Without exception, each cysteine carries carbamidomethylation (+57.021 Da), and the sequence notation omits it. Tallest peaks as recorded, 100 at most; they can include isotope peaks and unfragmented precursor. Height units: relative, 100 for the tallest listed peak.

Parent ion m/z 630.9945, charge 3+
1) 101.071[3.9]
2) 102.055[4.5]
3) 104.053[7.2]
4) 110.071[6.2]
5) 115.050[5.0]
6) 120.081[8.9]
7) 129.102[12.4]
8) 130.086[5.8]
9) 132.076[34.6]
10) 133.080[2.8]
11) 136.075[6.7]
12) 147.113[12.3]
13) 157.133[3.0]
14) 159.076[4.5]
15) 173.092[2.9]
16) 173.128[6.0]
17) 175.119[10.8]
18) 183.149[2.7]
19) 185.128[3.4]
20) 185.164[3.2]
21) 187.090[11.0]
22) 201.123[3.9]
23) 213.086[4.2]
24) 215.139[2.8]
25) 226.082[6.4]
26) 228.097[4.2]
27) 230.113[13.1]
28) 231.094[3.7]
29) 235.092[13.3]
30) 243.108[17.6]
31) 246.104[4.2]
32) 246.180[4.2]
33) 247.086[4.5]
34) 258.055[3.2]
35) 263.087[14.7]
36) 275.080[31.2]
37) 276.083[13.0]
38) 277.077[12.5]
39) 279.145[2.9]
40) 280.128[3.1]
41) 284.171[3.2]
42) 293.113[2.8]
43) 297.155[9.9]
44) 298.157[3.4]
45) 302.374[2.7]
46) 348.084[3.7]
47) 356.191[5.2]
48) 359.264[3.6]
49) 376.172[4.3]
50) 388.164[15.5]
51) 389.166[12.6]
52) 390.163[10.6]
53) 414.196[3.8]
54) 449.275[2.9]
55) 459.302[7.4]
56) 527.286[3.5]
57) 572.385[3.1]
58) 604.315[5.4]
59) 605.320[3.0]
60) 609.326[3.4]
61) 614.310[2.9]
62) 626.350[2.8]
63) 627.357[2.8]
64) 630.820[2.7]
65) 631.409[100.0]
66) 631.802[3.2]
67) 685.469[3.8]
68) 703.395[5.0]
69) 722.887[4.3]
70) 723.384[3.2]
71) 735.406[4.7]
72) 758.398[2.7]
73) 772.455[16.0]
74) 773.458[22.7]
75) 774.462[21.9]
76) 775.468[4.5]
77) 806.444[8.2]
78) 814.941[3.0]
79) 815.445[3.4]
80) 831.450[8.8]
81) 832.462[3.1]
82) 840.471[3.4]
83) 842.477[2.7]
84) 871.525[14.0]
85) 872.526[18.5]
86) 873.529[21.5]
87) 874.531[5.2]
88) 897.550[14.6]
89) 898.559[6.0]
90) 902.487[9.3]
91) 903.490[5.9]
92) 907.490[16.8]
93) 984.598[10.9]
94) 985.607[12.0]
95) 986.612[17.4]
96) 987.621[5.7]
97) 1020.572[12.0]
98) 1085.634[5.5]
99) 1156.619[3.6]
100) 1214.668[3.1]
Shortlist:
1. MMLATEETSPDLIGVKR | almost certain
Chemical formula: C80H139N21O27S2
Share of listed intensity explained: 18%
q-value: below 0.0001
Observed mass: 1889.962 Da
Order not shown by the fragments: T5-E6, P10-D11, G14-K16
Peak assignments: E immonium (102.055); M immonium (104.053); y1 (175.119); a2 (235.092); b2 (263.087); b3 (376.172); y8^2 (449.275); y4 (459.302); y5 (572.385); y6 (685.469); y13^2 (722.887); y13^2 isotope (723.384); y14^2 (758.398); y15-17^2 (806.444); y15^2 (814.941); y15^2 isotope (815.445); y8 (897.550); y8 isotope (898.559); y9 (984.598); y9 isotope (985.607); y10 (1085.634); y11 (1214.668)
Probable second peptide in the scan: NQLTAMSSVLAK (2+), giving y1 (147.113); b2 (243.108); b3 (356.191); y7 (735.406); y9 (907.490); y10 (1020.572)

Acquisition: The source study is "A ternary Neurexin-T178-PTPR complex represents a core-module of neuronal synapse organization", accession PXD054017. Species in the dataset: Mus musculus and Rattus norvegicus. Experimental condition: material: brain membrane fraction; treatment: none (input membranes); method: Q Exactive HF-X, HCD top25. The protease here was trypsin. Precursors were fragmented using HCD.